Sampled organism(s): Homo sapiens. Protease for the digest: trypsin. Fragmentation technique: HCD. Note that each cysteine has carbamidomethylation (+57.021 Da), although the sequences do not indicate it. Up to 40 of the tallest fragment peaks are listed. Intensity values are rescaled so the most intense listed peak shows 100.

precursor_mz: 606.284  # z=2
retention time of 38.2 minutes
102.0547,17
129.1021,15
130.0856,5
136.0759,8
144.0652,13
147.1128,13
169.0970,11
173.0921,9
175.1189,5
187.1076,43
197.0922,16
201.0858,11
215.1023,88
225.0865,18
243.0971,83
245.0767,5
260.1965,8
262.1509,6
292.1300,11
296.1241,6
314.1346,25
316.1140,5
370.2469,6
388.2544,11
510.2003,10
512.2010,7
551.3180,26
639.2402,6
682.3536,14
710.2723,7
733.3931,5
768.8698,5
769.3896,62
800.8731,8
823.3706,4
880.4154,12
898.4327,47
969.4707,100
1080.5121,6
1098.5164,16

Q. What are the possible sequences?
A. (ac)-AEAESMYQIK
Match probability: 99%

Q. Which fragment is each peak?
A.
* 147.1128 = y1
* 260.1965 = y2
* 388.2544 = y3
* 551.3180 = y4
* 682.3536 = y5
* 769.3896 = y6
* 898.4327 = y7
* 969.4707 = y8
* 1098.5164 = y9
* 243.0971 = b2
* 314.1346 = b3
* 129.1021 = y1-H2O
* 130.0856 = y1-NH3
* 370.2469 = y3-H2O
* 880.4154 = y7-H2O
* 225.0865 = b2-H2O
* 296.1241 = b3-H2O
* 512.2010 = b5-H2O
* 215.1023 = a2
* 173.0921 = int. EA-CO
* 201.0858 = int. EA
* 292.1300 = int. YQ
* 510.2003 = int. SMYQ
* 102.0547 = Imm-E
* 136.0759 = Imm-Y

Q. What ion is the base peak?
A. m/z 969.4707 = y8; the last 8 residues (AESMYQIK), charge 1+.

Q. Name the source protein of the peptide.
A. Keratin, type II cytoskeletal 8 (KRT8, P05787), residues 276 to 285.

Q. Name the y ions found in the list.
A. y1, y2, y3, y4, y5, y6, y7, y8 and y9.

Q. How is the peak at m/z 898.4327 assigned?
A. That peak, m/z 898.4327, is y7: the last 7 residues (ESMYQIK), charge 1+.